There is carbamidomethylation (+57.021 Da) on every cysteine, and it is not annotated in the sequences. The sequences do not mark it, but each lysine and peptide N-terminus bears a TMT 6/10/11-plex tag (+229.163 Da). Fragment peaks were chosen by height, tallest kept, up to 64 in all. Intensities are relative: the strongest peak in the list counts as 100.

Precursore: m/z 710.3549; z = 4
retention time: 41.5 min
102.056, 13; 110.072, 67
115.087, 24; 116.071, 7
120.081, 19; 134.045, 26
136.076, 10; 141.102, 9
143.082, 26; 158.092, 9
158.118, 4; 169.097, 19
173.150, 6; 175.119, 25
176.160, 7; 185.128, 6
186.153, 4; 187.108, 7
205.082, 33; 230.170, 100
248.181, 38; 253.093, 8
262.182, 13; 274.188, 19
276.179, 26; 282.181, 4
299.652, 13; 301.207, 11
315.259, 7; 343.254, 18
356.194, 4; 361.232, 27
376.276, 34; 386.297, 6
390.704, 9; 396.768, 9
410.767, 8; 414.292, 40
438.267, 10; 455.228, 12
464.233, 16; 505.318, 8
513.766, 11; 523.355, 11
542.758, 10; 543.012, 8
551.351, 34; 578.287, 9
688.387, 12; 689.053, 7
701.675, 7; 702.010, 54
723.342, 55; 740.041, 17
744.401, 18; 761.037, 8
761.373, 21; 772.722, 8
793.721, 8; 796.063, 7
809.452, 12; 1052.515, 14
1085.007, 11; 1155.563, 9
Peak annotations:
ion	m/z
b1 +A	301.207
b2 +H	438.267
b3++ +C	299.652
b4++ +L	356.194
b6++ +SE	464.233
b7++ +V	513.766
b8 +E	1155.563
b8++	578.287
b5-H2O++	390.704
b6-H2O++	455.228
immonium E	102.056
immonium H	110.072
immonium F	120.081
intact tag	230.170
Candidate peptides:
1. AHCLSEVEHDTMPADLPAIAADFV - 30%
Measured neutral mass: 2837.390 Da

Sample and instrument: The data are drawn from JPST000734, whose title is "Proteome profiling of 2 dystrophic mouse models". Derived from Mus musculus. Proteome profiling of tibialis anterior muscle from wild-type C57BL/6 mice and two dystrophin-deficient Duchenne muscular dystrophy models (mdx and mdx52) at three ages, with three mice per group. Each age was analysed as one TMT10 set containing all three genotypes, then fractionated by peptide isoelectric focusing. Recorded for this sample: strain: C57BL/6 background; material: tibialis anterior muscle; health: mixed: healthy and Duchenne muscular dystrophy models; time: 80 weeks of age; multiplexed genotypes: wild type, mdx, mdx52 (3 mice each); fraction: IEF fraction 47. Peptides were generated by digestion with trypsin. The instrument in this experiment was Q Exactive; ions were fragmented by HCD.